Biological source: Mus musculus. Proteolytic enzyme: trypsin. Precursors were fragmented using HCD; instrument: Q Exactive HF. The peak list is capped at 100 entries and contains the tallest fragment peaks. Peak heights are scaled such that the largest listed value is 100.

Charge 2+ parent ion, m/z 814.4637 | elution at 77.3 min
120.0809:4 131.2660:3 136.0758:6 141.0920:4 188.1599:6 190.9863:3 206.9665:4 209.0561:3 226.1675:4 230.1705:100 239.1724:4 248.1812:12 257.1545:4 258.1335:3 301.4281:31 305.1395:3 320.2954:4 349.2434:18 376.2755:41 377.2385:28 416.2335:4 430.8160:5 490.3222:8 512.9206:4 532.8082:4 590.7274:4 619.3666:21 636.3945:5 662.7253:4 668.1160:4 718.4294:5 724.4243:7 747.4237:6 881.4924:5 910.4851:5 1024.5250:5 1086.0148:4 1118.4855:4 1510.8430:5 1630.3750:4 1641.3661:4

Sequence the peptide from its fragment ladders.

The precursor, m/z 814.4637 with charge state 2+, has neutral mass 1626.913 Da.

y ions: C-terminus first, starting mass water plus a proton (19.018):
y1 376.2755: +357.2577 = K(+229.16)
y ion 718.4294: +342.1539 = an unread stretch
y ion 881.4924: +163.0630 = Y
The gap from the last y ion to the whole peptide (MH+) is 746.43, which corresponds to an unread stretch

For the b series, read from the N-terminus and start from a proton (1.007):
b1 377.2385: +376.2312 = F with the terminal +229.16
b2 490.3222: +113.0837 = L/I
b3 619.3666: +129.0444 = E
b4 747.4237: +128.0571 = Q
b5 910.4851: +163.0614 = Y
b6 1024.5250: +114.0399 = N
Remaining mass between the last b ion and MH+ - H2O: 585.38 = an unread stretch

Joining the ladders at b 1024.5250 and y 376.2755: 228.13 = a gap that may be D + L/I, or E + V (this step gives no order)

Sequence with mass gaps: (+229.16)-FLEQYN(228.13 Da)K(+229.16). Leu and Ile weigh the same, so both are written L.

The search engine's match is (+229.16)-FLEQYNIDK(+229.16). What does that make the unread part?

Gap 228.13 -> ID (228.111)
The whole peptide comes to 1626.902 Da, against 1626.913 measured.

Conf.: 99%
Annotated peaks: 120.0809 -> Imm-F, 136.0758 -> Imm-Y, 230.1705 -> tag ion, 349.2434 -> a1, 376.2755 -> y1, 377.2385 -> b1, 490.3222 -> b2, 619.3666 -> b3, 718.4294 -> y4, 747.4237 -> b4, 881.4924 -> y5, 910.4851 -> b5, 1024.5250 -> b6